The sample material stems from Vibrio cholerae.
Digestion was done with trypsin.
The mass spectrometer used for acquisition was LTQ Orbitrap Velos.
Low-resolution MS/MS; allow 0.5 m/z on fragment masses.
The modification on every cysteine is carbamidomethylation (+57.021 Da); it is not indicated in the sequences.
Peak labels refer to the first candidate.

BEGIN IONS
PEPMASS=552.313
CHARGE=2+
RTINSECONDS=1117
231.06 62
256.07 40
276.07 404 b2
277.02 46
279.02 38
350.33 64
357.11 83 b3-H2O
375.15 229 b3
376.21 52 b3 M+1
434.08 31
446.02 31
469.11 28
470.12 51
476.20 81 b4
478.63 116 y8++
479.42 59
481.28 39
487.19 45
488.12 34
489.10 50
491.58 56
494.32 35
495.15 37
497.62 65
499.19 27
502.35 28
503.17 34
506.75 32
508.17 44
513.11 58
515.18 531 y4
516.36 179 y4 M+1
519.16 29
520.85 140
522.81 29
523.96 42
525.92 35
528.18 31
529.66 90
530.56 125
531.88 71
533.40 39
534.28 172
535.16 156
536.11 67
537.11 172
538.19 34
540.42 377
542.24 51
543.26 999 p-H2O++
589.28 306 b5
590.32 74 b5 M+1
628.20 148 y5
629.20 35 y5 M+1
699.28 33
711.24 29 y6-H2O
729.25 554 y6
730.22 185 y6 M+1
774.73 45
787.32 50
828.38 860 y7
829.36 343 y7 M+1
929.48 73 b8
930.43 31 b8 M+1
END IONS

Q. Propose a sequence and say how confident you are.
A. FKVTLPQDR
Estimated confidence: 0.99
Next best: nothing close

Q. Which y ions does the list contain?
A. y4, y5, y6, y7 and y8.

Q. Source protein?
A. Spindolin (F0M16_10120, A0A5Q6PJ66), residues 193 to 201; number of other genes with the same peptide: 9.

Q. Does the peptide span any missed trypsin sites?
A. 1, on the C-terminal side of K2.